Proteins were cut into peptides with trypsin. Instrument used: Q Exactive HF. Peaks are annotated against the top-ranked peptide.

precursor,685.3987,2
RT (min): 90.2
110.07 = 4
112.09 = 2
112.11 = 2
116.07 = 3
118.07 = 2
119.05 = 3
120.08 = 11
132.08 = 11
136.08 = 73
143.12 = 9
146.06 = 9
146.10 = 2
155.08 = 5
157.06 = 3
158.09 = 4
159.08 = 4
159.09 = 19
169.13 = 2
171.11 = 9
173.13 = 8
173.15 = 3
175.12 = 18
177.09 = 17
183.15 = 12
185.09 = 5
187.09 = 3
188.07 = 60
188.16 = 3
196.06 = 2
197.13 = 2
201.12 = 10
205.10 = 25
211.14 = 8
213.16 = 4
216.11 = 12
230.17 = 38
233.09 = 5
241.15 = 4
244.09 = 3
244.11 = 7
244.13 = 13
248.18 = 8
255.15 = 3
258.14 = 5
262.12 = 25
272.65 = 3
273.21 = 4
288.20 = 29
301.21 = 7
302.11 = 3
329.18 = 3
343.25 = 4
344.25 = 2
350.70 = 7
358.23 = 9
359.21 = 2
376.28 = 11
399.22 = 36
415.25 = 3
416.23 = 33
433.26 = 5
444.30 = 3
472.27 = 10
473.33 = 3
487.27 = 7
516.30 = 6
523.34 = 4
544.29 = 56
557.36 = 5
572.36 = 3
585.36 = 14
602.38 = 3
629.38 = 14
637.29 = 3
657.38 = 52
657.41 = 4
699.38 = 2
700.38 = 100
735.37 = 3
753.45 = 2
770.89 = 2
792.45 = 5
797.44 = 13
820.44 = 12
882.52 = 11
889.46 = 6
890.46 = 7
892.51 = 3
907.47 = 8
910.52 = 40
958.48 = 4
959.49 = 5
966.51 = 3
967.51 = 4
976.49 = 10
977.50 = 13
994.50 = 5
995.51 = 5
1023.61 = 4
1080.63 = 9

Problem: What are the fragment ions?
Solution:
y_2-H2O+	159.08
y_2+	177.09
whole tag	230.17
internal GLS	258.14
y_4-H2O+	329.18
b_1+	358.23
b_2+	415.25
b_3+	472.27
a_4+	557.36
b_4+	585.36
b_5+	700.38
b_6+	797.44
a_7+	882.52
b_7-H2O+	892.51
b_7+	910.52
b_8+	1023.61
b_9+	1080.63

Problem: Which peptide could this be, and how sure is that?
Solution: [TMT6plex]-QGGLDPLLGLSA, 0.99
Likely interfering peptide: [TMT6plex]-ADQLYSSLGW/2 at m/z 684.85, with y_1+ 205.10, y_2+ 262.12, b_2+ 416.23, b_3+ 544.29, b_4+ 657.38, b_5+ 820.44, b_6+ 907.47, b_7+ 994.50